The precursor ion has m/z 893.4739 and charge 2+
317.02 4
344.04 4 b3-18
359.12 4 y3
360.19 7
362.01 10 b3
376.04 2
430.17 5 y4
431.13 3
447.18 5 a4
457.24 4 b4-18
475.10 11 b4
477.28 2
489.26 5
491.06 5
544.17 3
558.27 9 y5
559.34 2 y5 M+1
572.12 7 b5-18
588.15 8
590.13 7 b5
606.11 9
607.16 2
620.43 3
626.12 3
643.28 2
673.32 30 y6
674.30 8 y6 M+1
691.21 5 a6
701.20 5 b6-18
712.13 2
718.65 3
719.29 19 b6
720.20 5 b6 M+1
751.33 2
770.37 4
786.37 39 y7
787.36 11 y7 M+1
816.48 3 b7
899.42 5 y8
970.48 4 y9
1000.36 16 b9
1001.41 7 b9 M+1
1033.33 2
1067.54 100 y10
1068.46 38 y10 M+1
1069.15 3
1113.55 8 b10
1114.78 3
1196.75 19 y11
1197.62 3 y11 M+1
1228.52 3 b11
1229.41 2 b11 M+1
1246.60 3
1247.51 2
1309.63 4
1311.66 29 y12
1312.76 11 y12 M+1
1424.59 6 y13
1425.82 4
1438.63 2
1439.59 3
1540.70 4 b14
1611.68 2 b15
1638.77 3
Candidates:
* VMMIDEPAILDQAIAR (very strong)
Share of listed intensity explained: 82% | Backbone bonds with an ion: 13 of 15 | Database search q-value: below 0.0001 | From protein: Sugar phosphatase YidA (yidA, P0A8Y5) | Location: 154-169 | Precursor neutral mass: 1784.933 Da | Residues whose order the peaks leave open: V1-M3

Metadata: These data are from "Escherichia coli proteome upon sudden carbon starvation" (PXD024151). The sample analysed here came from Escherichia coli. Recorded for this sample: material: cells. The digest was prepared with trypsin. Spectra from LTQ Orbitrap Elite, fragmentation method CID. Expect fragment mass errors of up to 0.5 m/z.